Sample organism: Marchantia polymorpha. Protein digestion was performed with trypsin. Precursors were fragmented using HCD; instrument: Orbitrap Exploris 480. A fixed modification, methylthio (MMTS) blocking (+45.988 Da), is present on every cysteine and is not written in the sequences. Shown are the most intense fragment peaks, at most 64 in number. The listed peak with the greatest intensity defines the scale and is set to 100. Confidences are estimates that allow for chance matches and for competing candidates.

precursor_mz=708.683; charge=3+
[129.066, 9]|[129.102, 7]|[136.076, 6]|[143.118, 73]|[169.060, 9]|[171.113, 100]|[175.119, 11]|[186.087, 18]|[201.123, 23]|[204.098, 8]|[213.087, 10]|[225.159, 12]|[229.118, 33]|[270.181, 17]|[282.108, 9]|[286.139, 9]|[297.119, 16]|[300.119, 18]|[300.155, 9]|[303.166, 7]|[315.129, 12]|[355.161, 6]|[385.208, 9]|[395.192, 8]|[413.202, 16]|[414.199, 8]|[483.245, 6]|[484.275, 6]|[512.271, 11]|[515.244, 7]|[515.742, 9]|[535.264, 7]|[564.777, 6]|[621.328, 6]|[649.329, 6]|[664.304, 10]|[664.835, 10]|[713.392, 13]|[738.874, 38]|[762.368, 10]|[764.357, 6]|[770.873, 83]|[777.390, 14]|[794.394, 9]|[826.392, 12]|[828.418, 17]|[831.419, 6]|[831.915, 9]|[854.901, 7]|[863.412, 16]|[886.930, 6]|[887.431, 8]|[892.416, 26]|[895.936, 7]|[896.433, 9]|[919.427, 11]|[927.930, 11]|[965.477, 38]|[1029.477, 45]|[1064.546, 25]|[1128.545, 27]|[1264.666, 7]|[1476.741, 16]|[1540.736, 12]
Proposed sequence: VAVEGQPDSIVHDIENM[Oxidation]VR 99%
Mods: oxidation on M17 | Elemental formula: C89H146N26O32S | Calculated mass: 2123.0317 Da | Intensity explained: 87% | Backbone bonds with an ion: 12 of 18 | Order not shown by the fragments: V1-A2, G5-Q6, P7-D8, S9-I10, N16-V18
Fragment assignments:
171.113 b2
770.873 y13(2+)
143.118 a2
1029.477 y8
738.874 y13-64(2+)
965.477 y8-64
229.118 int. VE
1128.545 y9
892.416 y7
1064.546 y9-64
201.123 int. SI
300.119 int. PDS
186.087 int. GQ
828.418 y7-64
270.181 b3
1476.741 y13-64
413.202 int. PDSI
863.412 y15(2+)
297.119 int. EGQ-18
777.390 y6
713.392 y6-64
315.129 int. EGQ
1540.736 y13
826.392 y14-17(2+)
927.930 y16(2+)
512.271 int. PDSIV
175.119 y1
919.427 y16-17(2+)
664.835 y11(2+)
213.087 int. PD
664.304 y5
896.433 y16-64(2+) 13C
515.742 y8(2+) 13C
286.139 int. VEG
831.915 y15-64(2+) 13C
282.108 int. PDS-18
300.155 int. AVE
414.199 int. VEGQ
515.244 y8(2+)
895.936 y16-64(2+)
1264.666 y11-64
854.901 y15-17(2+)
535.264 y4
831.419 y15-64(2+)
483.245 y8-64(2+)
649.329 int. PDSIVH
564.777 y9(2+)